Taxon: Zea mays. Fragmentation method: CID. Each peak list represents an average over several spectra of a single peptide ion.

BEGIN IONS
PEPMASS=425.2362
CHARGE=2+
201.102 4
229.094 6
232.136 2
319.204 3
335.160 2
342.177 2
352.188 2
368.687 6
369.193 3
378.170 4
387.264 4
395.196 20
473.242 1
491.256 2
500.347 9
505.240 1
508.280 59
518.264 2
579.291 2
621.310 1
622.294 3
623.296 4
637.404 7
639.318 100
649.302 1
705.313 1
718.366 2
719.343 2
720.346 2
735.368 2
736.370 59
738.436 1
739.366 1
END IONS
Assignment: IPMIYGR (0.99)
Theoretical neutral mass: 848.4578 Da; Residues the ladder does not order: G6-R7
Interpreted peaks: 232.136 is y(2); 395.196 is y(3); 508.280 is y(4); 639.318 is y(5); 736.370 is y(6); 368.687 is y(6) 2+; 342.177 is b(3); 378.170 is y(3)-NH3; 491.256 is y(4)-NH3; 622.294 is y(5)-NH3; 719.343 is y(6)-NH3; 201.102 is int. PM-CO; 229.094 is int. PM; 505.240 is int. PMIY; 369.193 is y(6) 2+ isotope